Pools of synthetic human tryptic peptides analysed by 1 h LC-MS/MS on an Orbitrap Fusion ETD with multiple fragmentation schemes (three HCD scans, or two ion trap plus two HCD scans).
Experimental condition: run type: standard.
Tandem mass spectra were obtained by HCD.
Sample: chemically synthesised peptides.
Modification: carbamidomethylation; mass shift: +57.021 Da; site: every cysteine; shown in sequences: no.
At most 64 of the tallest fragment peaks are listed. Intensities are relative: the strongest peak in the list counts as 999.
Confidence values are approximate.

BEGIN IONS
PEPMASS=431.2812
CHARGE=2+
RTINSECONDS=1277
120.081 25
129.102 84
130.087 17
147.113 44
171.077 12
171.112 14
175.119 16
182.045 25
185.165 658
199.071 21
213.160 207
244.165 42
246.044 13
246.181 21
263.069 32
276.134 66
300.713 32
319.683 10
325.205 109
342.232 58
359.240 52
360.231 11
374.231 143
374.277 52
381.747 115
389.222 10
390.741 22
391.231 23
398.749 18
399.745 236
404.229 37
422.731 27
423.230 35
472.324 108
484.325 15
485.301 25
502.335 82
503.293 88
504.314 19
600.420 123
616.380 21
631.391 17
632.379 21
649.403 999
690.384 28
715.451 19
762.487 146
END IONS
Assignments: 147.11 = y1 +K; 246.18 = y2 +V; 374.28 = y3 +K; 502.34 = y4 +Q; 649.40 = y5 +F; 325.21 = y5++; 762.49 = y6 +I; 381.75 = y6++; 213.16 = b2 +VI; 360.23 = b3 +F; 616.38 = b5 +QK; 715.45 = b6 +V; 129.10 = y1-H2O; 130.09 = y1-NH3; 484.33 = y4-H2O; 632.38 = y5-NH3; 185.17 = a2; 276.13 = internal-FQ; 389.22 = internal-IFQ; 404.23 = internal-FQK; 120.08 = Imm-F
Interpretation: VIFQKVK, probability 99%
Modified residues: none | Error: -0.6 ppm | Matched intensity: 69% | Order taken from the database: none